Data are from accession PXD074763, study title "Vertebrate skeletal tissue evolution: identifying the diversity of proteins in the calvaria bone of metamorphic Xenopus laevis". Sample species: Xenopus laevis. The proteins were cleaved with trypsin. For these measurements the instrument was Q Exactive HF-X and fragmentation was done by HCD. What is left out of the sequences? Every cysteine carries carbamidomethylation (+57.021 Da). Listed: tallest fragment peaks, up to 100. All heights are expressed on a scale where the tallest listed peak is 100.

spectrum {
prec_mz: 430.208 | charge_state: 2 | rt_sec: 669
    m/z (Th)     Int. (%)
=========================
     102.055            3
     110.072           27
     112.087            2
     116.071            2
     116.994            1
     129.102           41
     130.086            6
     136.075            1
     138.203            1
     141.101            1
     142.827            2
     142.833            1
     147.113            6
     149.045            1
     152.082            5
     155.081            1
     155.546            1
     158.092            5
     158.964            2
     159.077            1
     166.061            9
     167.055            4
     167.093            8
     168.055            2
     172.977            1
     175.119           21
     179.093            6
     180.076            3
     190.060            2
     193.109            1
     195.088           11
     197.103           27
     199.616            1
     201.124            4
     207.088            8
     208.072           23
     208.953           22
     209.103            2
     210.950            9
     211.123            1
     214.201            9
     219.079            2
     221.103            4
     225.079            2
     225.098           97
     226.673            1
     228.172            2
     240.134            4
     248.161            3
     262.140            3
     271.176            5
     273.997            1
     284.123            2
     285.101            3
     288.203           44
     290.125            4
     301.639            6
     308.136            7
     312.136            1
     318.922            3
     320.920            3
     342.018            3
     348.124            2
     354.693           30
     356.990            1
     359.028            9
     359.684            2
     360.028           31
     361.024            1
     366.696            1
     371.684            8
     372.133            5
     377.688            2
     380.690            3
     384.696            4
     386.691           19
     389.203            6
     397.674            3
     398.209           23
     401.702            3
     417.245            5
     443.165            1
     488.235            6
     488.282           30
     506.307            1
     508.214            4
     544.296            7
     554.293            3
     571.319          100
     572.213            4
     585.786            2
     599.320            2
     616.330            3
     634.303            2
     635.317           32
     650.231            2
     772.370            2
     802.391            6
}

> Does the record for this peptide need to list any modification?
Yes, namely oxidation on M3.

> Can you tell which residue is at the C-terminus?
Arginine [R].

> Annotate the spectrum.
- 571.319: y5-CH4SO
- 225.098: b2
- 288.203: y2
- 635.317: y5
- 488.282: y4
- 354.693: y6-CH4SO 2+
- 197.103: a2
- 110.072: immonium H
- 398.209: prec-CH4SO 2+
- 175.119: y1
- 386.691: y6 2+
- 207.088: b2-H2O
- 308.136: b3-CH4SO
- 158.092: y1-NH3
- 271.176: y2-NH3
- 372.133: b3
- 417.245: y3
- 572.213: b5
- 508.214: b5-CH4SO
- 102.055: immonium E
- 112.087: immonium R-NH3
- 772.370: y6
- 348.124: M(ox)AE internal
- 377.688: y6-H2O 2+
- 443.165: b4

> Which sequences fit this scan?
SHM(ox)AEIR (99%)

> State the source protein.
Mimecan (ogn.L, Q7ZYH2), residues 256 to 262.

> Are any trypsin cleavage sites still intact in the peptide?
No missed cleavages.

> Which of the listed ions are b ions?
b2, b3, b4 and b5.

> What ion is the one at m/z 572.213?
The ion b5 accounts for m/z 572.213: the first 5 residues (SHMAE), charge 1+.